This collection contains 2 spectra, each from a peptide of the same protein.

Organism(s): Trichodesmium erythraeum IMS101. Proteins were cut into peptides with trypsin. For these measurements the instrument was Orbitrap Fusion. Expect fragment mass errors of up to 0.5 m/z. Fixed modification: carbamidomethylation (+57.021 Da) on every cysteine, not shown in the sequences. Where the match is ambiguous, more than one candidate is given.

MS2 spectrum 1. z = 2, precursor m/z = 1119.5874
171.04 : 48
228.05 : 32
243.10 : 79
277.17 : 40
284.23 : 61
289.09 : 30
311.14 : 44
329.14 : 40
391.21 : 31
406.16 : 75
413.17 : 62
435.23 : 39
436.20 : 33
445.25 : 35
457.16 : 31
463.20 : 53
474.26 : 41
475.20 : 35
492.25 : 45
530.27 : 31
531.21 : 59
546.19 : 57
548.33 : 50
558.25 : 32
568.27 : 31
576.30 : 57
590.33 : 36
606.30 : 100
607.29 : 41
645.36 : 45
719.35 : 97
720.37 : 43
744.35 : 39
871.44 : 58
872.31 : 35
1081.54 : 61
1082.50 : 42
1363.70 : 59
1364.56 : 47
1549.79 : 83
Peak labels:
y3: 391.21
y4: 492.25
y5: 606.30
y6: 719.35
y12: 1363.70
y14: 1549.79
b2: 171.04
b3: 284.23
b4: 413.17
b5: 576.30
b5-H2O: 558.25
a5: 548.33
y5 isotope: 607.29
y6 isotope: 720.37
y12 isotope: 1364.56
Peptide candidates: {"GILEYLSVNSSQEVINTMLK": "very strong"}

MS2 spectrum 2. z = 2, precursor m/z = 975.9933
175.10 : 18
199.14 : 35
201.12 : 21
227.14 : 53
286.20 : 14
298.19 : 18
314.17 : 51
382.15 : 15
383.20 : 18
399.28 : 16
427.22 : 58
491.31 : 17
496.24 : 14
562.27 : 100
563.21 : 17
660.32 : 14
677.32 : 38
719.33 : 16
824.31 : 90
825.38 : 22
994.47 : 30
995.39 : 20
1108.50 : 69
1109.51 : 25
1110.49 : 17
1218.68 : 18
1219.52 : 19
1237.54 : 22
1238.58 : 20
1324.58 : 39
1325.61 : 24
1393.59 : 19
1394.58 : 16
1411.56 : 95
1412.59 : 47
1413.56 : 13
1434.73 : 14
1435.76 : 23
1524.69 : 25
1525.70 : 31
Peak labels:
y1: 175.10
y4: 491.31
y5: 562.27
y6: 677.32
y7: 824.31
y9: 994.47
y10: 1108.50
y11: 1237.54
y12: 1324.58
y13: 1411.56
y14: 1524.69
b2: 227.14
b3: 298.19
b4: 427.22
y2-NH3: 286.20
y6-NH3: 660.32
y11-H2O: 1219.52
y13-H2O: 1393.59
a2: 199.14
a4: 399.28
y5 isotope: 563.21
y9 isotope: 995.39
y11 isotope: 1238.58
y12 isotope: 1325.61
y13 isotope: 1412.59
Peptide candidates: {"LLAELSSENGIFDASTQR": "very strong"}

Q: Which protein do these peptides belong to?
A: Sulfotransferase (Tery_1487, Q115P9).

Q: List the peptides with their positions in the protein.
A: LLAELSSENGIFDASTQR (382-399), GILEYLSVNSSQEVINTMLK (551-570).

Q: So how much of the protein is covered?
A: Coverage = 38/612 residues = 6%.